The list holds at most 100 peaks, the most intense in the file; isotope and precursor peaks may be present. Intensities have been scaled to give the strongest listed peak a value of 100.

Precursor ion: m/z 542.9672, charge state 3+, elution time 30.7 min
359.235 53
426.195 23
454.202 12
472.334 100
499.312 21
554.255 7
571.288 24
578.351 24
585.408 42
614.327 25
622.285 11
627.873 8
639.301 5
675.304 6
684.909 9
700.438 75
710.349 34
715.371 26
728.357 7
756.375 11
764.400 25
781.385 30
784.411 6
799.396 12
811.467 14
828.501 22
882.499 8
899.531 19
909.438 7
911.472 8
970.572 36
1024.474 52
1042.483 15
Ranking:
1. EENVK(+57.02)AAQDILLAR | 90%
Mods: carbamidomethylation on K5 | Explained intensity: 75% | Neutral mass: 1625.880 Da | Order not fixed by the main ion series: L12-R14
Assigned peaks:
m/z 472.334: y4
m/z 700.438: y6
m/z 359.235: y3
m/z 1024.474: b9-H2O
m/z 585.408: y5
m/z 970.572: y9
m/z 710.349: b6-H2O
m/z 781.385: b7-H2O
m/z 578.351: y10++
m/z 828.501: y7
m/z 899.531: y8
m/z 1042.483: b9
m/z 811.467: y7-NH3
m/z 799.396: b7
m/z 454.202: b4-H2O
m/z 684.909: y12++
m/z 882.499: y8-NH3
m/z 627.873: y11++
m/z 909.438: b8-H2O
m/z 728.357: b6
m/z 639.301: b5-H2O

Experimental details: The sample under study is from Arabidopsis thaliana. Conditions of this sample: strain: Col-0; time: 2.5 weeks growth; medium: soil, 16 hour photoperiod. The peptides result from digestion with trypsin. Analysis was carried out on Q Exactive.